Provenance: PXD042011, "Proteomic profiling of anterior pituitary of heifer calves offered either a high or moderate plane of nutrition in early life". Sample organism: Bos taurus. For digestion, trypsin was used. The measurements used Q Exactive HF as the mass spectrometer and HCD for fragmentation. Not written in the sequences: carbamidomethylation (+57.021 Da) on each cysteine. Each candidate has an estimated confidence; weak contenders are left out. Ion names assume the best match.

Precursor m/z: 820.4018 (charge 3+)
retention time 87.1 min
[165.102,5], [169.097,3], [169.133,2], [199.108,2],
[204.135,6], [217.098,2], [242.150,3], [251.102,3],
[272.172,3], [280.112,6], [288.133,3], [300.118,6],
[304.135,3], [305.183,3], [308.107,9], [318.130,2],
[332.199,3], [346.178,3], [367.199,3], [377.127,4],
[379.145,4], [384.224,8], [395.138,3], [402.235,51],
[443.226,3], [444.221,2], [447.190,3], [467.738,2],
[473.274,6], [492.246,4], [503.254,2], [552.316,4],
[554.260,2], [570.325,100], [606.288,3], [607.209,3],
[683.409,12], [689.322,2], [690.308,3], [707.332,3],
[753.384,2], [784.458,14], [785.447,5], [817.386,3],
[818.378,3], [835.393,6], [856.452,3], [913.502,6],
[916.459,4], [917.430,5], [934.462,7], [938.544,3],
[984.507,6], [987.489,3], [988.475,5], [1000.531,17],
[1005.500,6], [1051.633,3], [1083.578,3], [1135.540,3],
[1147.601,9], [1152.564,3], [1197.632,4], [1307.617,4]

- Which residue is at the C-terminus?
  K (lysine).

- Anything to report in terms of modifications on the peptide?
  No, nothing to report.

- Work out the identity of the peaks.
  169.097	int. PA
199.108	int. PT
204.135	y2
242.150	int. IQ
251.102	b2
280.112	int. FC-CO
300.118	int. SET-H2O
305.183	y3
308.107	int. FC
318.130	int. SET
346.178	b3-H2O
367.199	int. PAPT
377.127	int. CFS-H2O
379.145	int. AFC
384.224	y4-H2O
395.138	int. CFS
402.235	y4
443.226	int. SIQN
473.274	y5
492.246	b4
552.316	y6-H2O
570.325	y6
606.288	b5
683.409	y7
689.322	b6-H2O
690.308	b6-NH3
707.332	b6
784.458	y8
817.386	b7-H2O
818.378	b7-NH3
835.393	b7
913.502	y9
916.459	b8-H2O
917.430	b8-NH3
934.462	b8
987.489	b9-H2O
988.475	b9-NH3
1000.531	y10
1005.500	b9
1135.540	b10-NH3
1147.601	y11
1152.564	b10
1307.617	y12

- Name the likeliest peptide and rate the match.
  1. YSIQNTQVAFCFSETIPAPTGK (99%)

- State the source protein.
  Somatotropin (GH1, P01246), residues 69 to 90; it is shared, with other genes numbering 5.